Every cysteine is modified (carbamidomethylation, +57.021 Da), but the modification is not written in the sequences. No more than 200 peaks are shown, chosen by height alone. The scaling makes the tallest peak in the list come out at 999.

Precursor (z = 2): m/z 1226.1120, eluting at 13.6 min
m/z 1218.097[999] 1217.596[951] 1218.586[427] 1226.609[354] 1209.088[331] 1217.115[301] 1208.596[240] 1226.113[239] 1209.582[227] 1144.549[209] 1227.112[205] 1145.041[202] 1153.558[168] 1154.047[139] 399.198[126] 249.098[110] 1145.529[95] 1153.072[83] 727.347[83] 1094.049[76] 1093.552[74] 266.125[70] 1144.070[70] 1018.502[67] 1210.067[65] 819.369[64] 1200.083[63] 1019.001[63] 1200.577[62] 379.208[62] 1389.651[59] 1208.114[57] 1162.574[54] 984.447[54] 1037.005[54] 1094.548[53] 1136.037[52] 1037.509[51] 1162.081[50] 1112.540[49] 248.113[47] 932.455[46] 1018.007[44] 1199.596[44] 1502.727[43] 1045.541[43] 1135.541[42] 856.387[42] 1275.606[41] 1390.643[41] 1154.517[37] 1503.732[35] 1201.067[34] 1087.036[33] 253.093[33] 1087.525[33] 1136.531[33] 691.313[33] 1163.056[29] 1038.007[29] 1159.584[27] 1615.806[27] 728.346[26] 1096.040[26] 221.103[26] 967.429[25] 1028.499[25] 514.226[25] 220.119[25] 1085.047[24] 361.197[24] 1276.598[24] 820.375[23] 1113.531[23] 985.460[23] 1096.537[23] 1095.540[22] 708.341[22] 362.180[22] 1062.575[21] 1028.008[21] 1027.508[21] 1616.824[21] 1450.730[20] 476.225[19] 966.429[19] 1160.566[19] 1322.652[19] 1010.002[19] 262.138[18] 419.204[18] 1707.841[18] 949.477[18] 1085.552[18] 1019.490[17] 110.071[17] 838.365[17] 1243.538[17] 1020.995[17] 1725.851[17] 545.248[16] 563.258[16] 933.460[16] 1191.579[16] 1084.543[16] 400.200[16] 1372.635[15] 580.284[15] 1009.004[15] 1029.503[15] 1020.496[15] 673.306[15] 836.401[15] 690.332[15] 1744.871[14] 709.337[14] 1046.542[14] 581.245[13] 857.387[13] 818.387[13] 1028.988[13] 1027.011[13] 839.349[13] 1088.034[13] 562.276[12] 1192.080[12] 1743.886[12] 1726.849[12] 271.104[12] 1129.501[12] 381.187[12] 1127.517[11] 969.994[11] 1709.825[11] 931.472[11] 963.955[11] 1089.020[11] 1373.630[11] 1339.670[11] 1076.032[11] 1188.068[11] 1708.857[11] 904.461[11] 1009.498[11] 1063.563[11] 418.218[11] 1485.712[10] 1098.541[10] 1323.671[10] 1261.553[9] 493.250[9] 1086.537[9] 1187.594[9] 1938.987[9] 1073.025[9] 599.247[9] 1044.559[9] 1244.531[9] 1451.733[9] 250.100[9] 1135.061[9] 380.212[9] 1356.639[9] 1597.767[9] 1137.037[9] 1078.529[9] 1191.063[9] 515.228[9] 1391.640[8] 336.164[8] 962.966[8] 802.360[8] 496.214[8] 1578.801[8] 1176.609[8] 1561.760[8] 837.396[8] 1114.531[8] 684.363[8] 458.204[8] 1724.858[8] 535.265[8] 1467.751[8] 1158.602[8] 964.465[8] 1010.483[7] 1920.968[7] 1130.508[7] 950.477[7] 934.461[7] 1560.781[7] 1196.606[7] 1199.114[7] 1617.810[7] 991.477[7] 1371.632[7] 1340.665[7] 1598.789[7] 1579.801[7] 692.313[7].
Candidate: QHLGGSQQLLNYKQEGRDHDK (almost certain)
PTMs: none
Molecular formula: C103H163N35O35
Matched intensity: 68%
Bonds covered: 18 of 20
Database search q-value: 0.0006
Observed mass: 2450.209 Da
Stretches of unproven order: G16-R17
Labelled peaks: y2 (262.138), y3 (399.198), y4 (514.226), y6 (727.347), y7 (856.387), y8 (984.447), y9 (1112.540), y10 (1275.606), y11 (1389.651), y12 (1502.727), y13 (1615.806), y14 (1743.886), y18 2+ (1037.005), y19 2+ (1093.552), y20 2+ (1162.081), b2 (266.125), b3 (379.208), b5 (493.250), b6 (580.284), b7 (708.341), b8 (836.401), b9 (949.477), b10 (1062.575), b11 (1176.609), b12 (1339.670), b13 (1467.751), b15 (1724.858), b18 2+ (1027.011), b20 2+ (1153.072), y3-H2O (381.187), y4-H2O (496.214), y8-H2O (966.429), y8-NH3 (967.429), y11-H2O (1371.632), y11-NH3 (1372.635), y12-NH3 (1485.712), y14-H2O (1725.851), y19-H2O 2+ (1084.543), y19-NH3 2+ (1085.047), y20-NH3 2+ (1153.558), b2-H2O (248.113), b2-NH3 (249.098), b3-H2O (361.197), b3-NH3 (362.180), b4-H2O (418.218), b4-NH3 (419.204), b5-NH3 (476.225), b6-H2O (562.276), b6-NH3 (563.258), b7-H2O (690.332), b7-NH3 (691.313), b8-H2O (818.387), b8-NH3 (819.369), b9-H2O (931.472), b9-NH3 (932.455), b10-H2O (1044.559), b10-NH3 (1045.541), b11-H2O (1158.602), b11-NH3 (1159.584), b12-NH3 (1322.652), b13-NH3 (1450.730), b14-NH3 (1578.801), b15-NH3 (1707.841), b17-NH3 (1920.968), b18-H2O 2+ (1018.007), b18-NH3 2+ (1018.502), b19-H2O 2+ (1086.537), b19-NH3 2+ (1087.036), b20-NH3 2+ (1144.549), p-H2O 2+ (1217.115), p-NH3 2+ (1217.596), p 2+ (1226.113), DH internal (253.093), Imm-H (110.071), b2-NH3 13C (250.100), b3 13C (380.212), y3 13C (400.200), y4 13C (515.228), b7-NH3 13C (692.313), y6 13C (728.346), b8-NH3 13C (820.375), b8 13C (837.396), y7 13C (857.387), b9-NH3 13C (933.460), b9-NH3 13C2 (934.461), b9 13C (950.477), b18-NH3 2+ 13C (1019.001), b18 2+ 13C (1027.508), b18 2+ 13C2 (1028.008), y18 2+ 13C (1037.509), y18 2+ 13C2 (1038.007), b10-NH3 13C (1046.542), y19-NH3 2+ 13C (1085.552), y19 2+ 13C (1094.049), y19 2+ 13C2 (1094.548), b20-NH3 2+ 13C (1145.041), y20 2+ 13C (1162.574), p-NH3 2+ 13C (1218.097), p 2+ 13C (1226.609), p 2+ 13C2 (1227.112), b12 13C (1340.665), y11-NH3 13C (1373.630), y11 13C (1390.643), y11 13C2 (1391.640), b13-NH3 13C (1451.733), y12 13C (1503.732), b14-NH3 13C (1579.801), b15-NH3 13C (1708.857), y14-H2O 13C (1726.849)

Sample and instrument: Derived from Homo sapiens. Conditions of this sample: material: sperm; extract: acid-extracted protamines, gel bands of protamine 1 and 2. Digestion: trypsin. Instrument = Orbitrap Fusion Lumos.